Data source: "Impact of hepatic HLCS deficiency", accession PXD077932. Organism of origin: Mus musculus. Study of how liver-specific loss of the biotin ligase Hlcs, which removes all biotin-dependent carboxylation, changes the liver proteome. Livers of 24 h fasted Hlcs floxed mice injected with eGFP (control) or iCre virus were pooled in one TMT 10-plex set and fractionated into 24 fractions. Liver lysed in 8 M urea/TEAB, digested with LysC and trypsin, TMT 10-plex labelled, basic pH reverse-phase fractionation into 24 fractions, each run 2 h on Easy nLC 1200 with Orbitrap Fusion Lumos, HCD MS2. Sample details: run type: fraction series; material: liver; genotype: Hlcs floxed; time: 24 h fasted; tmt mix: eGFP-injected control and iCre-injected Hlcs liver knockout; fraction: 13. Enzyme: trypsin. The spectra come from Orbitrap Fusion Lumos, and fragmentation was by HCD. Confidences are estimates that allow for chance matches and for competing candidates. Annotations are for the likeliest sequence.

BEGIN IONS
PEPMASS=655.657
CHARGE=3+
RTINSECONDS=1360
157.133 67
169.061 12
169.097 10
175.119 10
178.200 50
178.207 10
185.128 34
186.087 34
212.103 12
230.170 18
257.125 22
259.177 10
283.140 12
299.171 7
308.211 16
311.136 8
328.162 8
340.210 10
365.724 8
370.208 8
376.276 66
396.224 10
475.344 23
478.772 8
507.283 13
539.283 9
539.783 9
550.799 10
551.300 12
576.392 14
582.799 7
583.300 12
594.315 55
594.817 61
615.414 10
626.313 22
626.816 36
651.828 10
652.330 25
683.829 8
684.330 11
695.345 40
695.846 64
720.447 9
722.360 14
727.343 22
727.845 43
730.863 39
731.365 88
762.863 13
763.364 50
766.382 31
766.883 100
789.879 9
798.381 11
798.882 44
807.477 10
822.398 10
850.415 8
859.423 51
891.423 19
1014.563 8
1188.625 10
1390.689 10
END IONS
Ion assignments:
y1 175.12
y3++ 340.21
y7++ 539.28
y8++ 582.80
y9++ 626.31
y10++ 683.83
y11++ 727.34
y12++ 762.86
y13++ 798.38
b2 185.13
b4 370.21
y3-CH4SO 615.41
y3-CH4SO++ 308.21
y7-CH4SO++ 507.28
y8-CH4SO++ 550.80
y9-CH4SO++ 594.32
y10-CH4SO++ 651.83
y11-CH4SO++ 695.35
y12-CH4SO++ 730.86
y13-CH4SO++ 766.38
a2 157.13
cleaved tag 230.17
y7++ isotope 539.78
y8-CH4SO++ isotope 551.30
y9-CH4SO++ isotope 594.82
y10++ isotope 684.33
y11-CH4SO++ isotope 695.85
Peptide candidates:
1) ALGQAASDSSGPEDM[+15.9949]K[+229.1629]R: 0.98
Modifications: oxidation on M15 and a TMT 6/10/11-plex tag on K16 | Molecular formula: C76[13C]4H134N23[15N]O31S | Intensity explained: 41% | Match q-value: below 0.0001 | Observed mass: 1963.949 Da | Residues whose order the peaks leave open: A1-L2, G3-Q4, G11-D14, M15-K16